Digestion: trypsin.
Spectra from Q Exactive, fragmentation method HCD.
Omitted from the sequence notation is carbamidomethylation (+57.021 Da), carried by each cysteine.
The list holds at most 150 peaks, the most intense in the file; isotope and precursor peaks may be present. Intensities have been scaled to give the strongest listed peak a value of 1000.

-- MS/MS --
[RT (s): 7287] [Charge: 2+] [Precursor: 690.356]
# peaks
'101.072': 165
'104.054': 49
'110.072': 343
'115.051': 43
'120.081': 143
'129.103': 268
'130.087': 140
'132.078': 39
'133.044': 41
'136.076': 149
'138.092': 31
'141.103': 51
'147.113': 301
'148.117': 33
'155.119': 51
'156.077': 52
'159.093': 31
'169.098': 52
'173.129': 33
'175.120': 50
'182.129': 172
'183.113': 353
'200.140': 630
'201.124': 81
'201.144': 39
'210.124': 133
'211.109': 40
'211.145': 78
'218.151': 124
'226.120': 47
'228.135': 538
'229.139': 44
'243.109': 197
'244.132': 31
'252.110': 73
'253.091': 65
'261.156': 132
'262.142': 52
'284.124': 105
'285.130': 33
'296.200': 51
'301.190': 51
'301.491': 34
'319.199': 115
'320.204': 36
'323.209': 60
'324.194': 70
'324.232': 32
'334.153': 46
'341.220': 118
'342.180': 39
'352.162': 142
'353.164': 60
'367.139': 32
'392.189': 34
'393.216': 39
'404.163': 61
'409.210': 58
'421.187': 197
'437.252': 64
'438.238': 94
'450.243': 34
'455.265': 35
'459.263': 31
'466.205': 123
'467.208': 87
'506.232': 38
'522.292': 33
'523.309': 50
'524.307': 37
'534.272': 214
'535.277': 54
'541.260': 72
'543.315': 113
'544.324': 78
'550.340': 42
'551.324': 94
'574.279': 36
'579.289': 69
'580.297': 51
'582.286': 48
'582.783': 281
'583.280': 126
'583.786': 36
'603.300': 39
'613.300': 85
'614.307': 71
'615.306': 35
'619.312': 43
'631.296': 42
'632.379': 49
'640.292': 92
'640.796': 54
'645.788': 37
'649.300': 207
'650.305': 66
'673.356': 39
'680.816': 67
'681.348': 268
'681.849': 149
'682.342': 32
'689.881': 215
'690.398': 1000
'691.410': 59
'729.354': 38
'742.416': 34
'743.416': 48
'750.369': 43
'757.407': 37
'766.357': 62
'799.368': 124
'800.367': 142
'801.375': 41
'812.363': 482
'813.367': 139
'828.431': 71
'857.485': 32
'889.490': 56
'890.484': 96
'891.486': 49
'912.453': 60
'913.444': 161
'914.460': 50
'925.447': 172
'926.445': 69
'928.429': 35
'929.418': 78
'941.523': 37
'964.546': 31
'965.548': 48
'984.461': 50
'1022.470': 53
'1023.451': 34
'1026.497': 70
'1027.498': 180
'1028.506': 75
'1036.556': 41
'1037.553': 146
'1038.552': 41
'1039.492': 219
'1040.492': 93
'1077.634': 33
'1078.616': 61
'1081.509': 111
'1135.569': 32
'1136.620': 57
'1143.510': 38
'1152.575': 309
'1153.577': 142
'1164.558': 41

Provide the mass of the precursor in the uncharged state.
A neutral mass of 1378.697 Da follows from (m/z − 1.00728) × 2.

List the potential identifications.
QVLNIYDLCNK
Posterior probability: 0.99

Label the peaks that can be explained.
  101.072 a1
  129.103 y1-H2O
  130.087 y1-NH3
  133.044 imm(C(cam))
  136.076 imm(Y)
  147.113 y1
  148.117 y1 iso1
  200.140 a2
  201.144 a2 iso1
  210.124 b2-H2O
  211.109 b2-NH3
  228.135 b2
  229.139 b2 iso1
  244.132 y2-NH3
  261.156 y2
  323.209 b3-H2O
  324.194 b3-NH3
  341.220 b3
  404.163 y3-NH3
  421.187 y3
  437.252 b4-H2O
  438.238 b4-NH3
  455.265 b4
  534.272 y4
  535.277 y4 iso1
  550.340 b5-H2O
  551.324 b5-NH3
  649.300 y5
  650.305 y5 iso1
  681.348 precursor-H2O 2+
  681.849 precursor-H2O 2+ iso1
  812.363 y6
  813.367 y6 iso1
  828.431 b7-H2O
  925.447 y7
  926.445 y7 iso1
  1022.470 y8-NH3
  1039.492 y8
  1040.492 y8 iso1
  1152.575 y9
  1153.577 y9 iso1

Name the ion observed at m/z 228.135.
For m/z 228.135, the assignment is b2: the first 2 residues (QV), charge 1+.

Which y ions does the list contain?
y1, y2, y3, y4, y5, y6, y7, y8 and y9.